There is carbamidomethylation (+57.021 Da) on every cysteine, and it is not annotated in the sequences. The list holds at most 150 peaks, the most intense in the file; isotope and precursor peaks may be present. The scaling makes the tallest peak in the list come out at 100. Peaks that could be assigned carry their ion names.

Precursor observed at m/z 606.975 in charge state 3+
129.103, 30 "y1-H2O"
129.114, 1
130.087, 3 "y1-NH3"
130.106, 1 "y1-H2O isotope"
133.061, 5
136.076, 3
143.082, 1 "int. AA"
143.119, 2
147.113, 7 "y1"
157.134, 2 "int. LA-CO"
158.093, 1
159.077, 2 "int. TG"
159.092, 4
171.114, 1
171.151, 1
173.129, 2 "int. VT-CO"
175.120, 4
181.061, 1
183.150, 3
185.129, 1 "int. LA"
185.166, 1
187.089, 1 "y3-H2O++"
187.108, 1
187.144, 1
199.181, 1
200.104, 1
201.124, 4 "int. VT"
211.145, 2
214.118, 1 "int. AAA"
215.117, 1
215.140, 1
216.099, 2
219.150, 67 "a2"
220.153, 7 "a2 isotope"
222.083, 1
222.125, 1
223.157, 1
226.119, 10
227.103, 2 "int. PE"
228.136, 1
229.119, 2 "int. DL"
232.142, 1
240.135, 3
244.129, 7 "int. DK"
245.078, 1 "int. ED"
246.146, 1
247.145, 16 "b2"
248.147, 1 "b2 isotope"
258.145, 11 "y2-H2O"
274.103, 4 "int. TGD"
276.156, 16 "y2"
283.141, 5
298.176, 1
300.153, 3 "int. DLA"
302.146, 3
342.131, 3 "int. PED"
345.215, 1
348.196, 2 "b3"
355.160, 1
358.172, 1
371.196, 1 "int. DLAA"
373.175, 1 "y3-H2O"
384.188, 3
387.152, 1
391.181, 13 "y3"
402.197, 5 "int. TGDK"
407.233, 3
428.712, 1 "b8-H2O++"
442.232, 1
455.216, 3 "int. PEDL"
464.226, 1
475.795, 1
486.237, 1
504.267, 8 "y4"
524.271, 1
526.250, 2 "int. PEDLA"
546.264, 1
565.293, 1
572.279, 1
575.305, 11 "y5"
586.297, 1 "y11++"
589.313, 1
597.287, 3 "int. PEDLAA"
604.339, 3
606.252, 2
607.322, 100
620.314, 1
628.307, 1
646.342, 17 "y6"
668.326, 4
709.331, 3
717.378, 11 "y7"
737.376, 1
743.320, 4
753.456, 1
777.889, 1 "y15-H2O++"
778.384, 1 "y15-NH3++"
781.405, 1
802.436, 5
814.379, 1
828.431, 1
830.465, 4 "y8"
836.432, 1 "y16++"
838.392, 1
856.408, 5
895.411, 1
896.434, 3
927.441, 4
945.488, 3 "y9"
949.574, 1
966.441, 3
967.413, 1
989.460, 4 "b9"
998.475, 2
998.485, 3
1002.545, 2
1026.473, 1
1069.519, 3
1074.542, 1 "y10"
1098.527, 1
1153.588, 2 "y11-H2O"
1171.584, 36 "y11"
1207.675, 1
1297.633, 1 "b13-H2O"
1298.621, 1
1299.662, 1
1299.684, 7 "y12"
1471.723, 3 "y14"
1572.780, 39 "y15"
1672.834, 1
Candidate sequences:
#1 FVTGDKPEDLAAAIDEK (confidence 99%)
Mods: none; Theoretical neutral mass: 1817.9047 Da; Matched intensity: 61%; Bonds covered: 15 of 16; Protein: O-acetylhomoserine aminocarboxypropyltransferase (SMACR_02379, A0A8S8ZSU4); Protein positions: 129-145; Taxon: Sordaria macrospora; Residues the ladder does not order: G4-D5

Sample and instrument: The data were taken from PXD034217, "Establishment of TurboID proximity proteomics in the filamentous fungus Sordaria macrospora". Taxonomy: Sordaria macrospora. Conditions of this sample: material: mycelium; medium: Sordaria Westergaard's medium with 50 nM biotin and 40 mg/L arginine; time: 4 days growth; treatment: biotin boost 10 µM, 30 min; extract: biotin affinity purification (Strep-Tactin). Proteins were subjected to digestion with trypsin. MS instrument: Q Exactive HF. Fragment peaks have been charge-reduced to 1+ wherever their charge could be determined.